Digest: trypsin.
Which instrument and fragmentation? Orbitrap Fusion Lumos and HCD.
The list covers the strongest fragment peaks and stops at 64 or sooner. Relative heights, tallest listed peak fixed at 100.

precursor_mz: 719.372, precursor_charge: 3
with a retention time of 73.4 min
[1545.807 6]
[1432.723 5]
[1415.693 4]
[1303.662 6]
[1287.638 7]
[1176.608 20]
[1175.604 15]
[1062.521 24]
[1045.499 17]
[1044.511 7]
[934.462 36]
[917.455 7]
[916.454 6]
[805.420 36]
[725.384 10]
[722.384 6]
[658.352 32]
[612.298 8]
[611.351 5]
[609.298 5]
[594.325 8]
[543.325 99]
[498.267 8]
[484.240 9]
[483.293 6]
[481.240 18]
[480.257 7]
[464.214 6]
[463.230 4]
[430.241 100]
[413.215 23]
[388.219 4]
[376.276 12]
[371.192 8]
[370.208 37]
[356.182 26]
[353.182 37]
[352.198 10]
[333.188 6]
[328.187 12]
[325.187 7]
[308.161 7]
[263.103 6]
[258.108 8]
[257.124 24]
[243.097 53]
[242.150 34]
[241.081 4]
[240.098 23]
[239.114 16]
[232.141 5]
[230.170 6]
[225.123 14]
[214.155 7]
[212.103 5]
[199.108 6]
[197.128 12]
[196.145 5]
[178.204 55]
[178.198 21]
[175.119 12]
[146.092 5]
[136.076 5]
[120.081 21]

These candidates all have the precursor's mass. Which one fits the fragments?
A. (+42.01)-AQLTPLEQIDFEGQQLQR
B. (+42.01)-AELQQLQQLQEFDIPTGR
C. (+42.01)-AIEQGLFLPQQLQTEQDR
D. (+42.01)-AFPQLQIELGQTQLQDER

(+42.01)-AELQQLQQLQEFDIPTGR (B). Matching b and y ions: 1 for A, 16 for B, 3 for C and 1 for D.

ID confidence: confident
Fragment ions:
175.119: y1
232.141: y2
333.188: y3
430.241: y4
543.325: y5
658.352: y6
805.420: y7
934.462: y8
1062.521: y9
1175.604: y10
1303.662: y11
243.097: b2
356.182: b3
484.240: b4
612.298: b5
725.384: b6
413.215: y4-17
916.454: y8-18
1044.511: y9-18
1045.499: y9-17
328.187: a3
199.108: PT internal
214.155: LQ-28 internal
240.098: QE-18 internal
242.150: LQ internal
257.124: QQ internal
258.108: QE internal
263.103: FD internal
353.182: ELQ-18 internal
370.208: LQQ internal
371.192: ELQ internal
483.293: LQQL internal
498.267: QQLQ internal
120.081: imm. F
917.455: y8-18 13C
1176.608: y10 13C